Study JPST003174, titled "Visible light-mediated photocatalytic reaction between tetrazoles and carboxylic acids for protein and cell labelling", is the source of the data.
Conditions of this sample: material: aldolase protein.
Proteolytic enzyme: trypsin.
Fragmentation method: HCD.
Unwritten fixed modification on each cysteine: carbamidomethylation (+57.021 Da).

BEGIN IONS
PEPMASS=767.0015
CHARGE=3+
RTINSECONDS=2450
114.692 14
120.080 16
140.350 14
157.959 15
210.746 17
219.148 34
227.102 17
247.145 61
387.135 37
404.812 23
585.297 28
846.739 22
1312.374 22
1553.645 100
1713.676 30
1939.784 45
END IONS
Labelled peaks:
ion	m/z
y4	585.30
y12	1553.65
y13	1713.68
y15	1939.78
b2	247.15
a2	219.15
PE internal	227.10
PEC internal	387.14
Imm-F	120.08
Putative peptide: VFIPECPPDDNWEDHLCR [0.90]
Molecular formula: C100H143N27O32S2
Error: -0.3 ppm
Matched intensity: 74%
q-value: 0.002
From protein: ATP-dependent 6-phosphofructokinase, muscle type (PFKM, P00511)
Species: Oryctolagus cuniculus
Precursor neutral mass: 2297.983 Da
Order not shown by the fragments: V1-F2, P4-E5, P7-D14, H15-R18